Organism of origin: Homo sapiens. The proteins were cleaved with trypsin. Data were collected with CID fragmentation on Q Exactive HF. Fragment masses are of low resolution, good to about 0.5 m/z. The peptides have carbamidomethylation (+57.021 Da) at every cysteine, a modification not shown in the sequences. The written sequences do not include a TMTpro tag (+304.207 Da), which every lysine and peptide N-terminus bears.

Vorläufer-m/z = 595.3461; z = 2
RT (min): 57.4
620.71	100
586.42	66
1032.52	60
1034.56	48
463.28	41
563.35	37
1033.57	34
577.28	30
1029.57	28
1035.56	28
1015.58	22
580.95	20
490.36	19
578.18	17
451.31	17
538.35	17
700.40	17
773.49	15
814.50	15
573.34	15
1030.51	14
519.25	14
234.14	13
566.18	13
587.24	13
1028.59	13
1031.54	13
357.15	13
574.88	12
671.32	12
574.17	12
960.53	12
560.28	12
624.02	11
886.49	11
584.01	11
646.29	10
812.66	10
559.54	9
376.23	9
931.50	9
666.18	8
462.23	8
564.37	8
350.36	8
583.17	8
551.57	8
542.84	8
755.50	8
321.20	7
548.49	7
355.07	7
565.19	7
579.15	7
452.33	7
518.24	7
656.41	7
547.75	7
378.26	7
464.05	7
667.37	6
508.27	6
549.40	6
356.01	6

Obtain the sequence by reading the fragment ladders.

Taking the precursor at m/z 595.3461 with its charge of 2+, we get a neutral mass of 1188.678 Da.

Take a proton (1.007) as the start and read the b series from the N-terminus:
b1 376.23: +375.22 = A with the terminal +304.21
b2 490.36: +114.13 = N
b(n) 773.49: +283.13 = possibly P + W (order not shown)
b(n) 886.49: +113.00 = L/I
b(n) 1015.58: +129.09 = E
Taking water and the last b ion from MH+ leaves 156.09 = R

Together the steps give AN[gap 283.13]LER, with each open stretch written as its mass. L is written for L/I.

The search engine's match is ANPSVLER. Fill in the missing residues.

Gap 283.13 -> PSV (283.153)
Its calculated mass is 1188.679 Da, and the precursor gives 1188.678.

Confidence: 98%
Fragment matches: [(700.40, "y6"), (814.50, "y7"), (376.23, "b1"), (490.36, "b2"), (773.49, "b5"), (886.49, "b6"), (1015.58, "b7"), (656.41, "b4-H2O"), (755.50, "b5-H2O"), (462.23, "a2"), (586.42, "precursor-H2O^2")]